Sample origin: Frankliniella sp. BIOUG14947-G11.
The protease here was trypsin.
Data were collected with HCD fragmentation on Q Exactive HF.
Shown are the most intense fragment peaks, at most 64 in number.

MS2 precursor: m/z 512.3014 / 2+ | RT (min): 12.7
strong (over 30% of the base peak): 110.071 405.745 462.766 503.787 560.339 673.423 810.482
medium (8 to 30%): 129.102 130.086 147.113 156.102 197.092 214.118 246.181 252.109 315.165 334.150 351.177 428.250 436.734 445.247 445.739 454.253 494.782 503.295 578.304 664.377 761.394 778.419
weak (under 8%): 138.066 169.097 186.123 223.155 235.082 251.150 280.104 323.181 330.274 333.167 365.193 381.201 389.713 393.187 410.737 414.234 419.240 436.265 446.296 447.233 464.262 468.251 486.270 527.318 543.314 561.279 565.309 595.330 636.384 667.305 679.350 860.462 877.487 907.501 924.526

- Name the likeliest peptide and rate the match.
  1. VNHLNK[+72.0211]VK	90%

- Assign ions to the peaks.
  - y(1), 147.113
- y(2), 246.181
- y(3), 446.296
- y(4), 560.339
- y(5), 673.423
- y(6), 810.482
- y(6)++, 405.745
- y(7), 924.526
- y(7)++, 462.766
- b(2), 214.118
- b(3), 351.177
- b(4), 464.262
- b(5), 578.304
- b(6), 778.419
- b(6)++, 389.713
- b(7), 877.487
- y(1)-H2O, 129.102
- y(1)-NH3, 130.086
- y(4)-NH3, 543.314
- y(7)-NH3, 907.501
- y(7)-NH3++, 454.253
- b(2)-NH3, 197.092
- b(3)-H2O, 333.167
- b(3)-NH3, 334.150
- b(4)-NH3, 447.233
- b(5)-NH3, 561.279
- b(6)-NH3, 761.394
- b(6)-NH3++, 381.201
- b(7)-NH3, 860.462
- a(2), 186.123
- a(3), 323.181
- a(4), 436.265
- prec-H2O++, 503.295
- prec-NH3++, 503.787
- internal HL-CO, 223.155
- internal HL, 251.150
- internal NH, 252.109
- internal NK[+72.0211], 315.165
- internal NHL, 365.193
- internal NK[+72.0211]V, 414.234
- internal LNK[+72.0211], 428.250
- internal LNK[+72.0211]V, 527.318
- internal HLNK[+72.0211], 565.309
- immonium H, 110.071

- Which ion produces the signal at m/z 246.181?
  At m/z 246.181 the ion is y(2), which denotes the last 2 residues (VK), charge 1+.

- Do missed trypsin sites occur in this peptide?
  No site was missed.

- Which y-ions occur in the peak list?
  y1, y2, y3, y4, y5, y6 and y7.